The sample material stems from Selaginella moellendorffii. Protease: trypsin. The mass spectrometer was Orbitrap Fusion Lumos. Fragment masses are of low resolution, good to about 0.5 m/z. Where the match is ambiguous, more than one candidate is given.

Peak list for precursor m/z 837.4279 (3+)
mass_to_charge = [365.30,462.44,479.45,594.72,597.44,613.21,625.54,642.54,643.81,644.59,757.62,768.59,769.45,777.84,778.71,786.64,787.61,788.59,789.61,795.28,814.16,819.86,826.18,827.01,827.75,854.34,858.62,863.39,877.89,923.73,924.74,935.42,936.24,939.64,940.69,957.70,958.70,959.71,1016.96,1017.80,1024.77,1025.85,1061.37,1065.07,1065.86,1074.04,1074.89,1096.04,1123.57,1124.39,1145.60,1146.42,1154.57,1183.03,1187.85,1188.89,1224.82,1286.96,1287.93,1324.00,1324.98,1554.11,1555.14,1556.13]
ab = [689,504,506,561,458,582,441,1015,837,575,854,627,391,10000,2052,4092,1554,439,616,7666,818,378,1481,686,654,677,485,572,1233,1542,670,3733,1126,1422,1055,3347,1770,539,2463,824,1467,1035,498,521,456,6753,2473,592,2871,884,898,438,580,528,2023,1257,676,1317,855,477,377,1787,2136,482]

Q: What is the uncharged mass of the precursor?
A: Applying (m/z − 1.00728) × 3 yields 2509.262 Da.

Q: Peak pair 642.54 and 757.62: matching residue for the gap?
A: It works out to 115.08, which fits aspartate (D) (residue mass 115.03).

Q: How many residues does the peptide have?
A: Its length is 24 residues.

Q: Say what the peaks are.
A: y8 (786.64), y9 (923.73), y10 (1024.77), y11 (1187.85), y11++ (594.72), y12 (1286.96), y15 (1554.11), y15++ (777.84), y17++ (877.89), y18++ (935.42), y20++ (1074.04), y21++ (1123.57), y23+++ (814.16), b4 (365.30), b5 (479.45), b6 (642.54), b7 (757.62), b8 (858.62), b9 (957.70), b12 (1224.82), b12++ (613.21), b13 (1324.00), b16++ (863.39), b20++ (1061.37), b6-NH3 (625.54), b9-H2O (939.64), y19++ or b19-H2O++ (1016.96), y8 iso1 (787.61), y9 iso1 (924.74), b9-H2O iso1 (940.69), b9 iso1 (958.70), y11 iso1 (1188.89), y12 iso1 (1287.93), b13 iso1 (1324.98), y15 iso1 (1555.14)

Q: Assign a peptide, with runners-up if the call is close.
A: {"AGHVNYDTVPGIVYTHPEVASVGK": "99%"}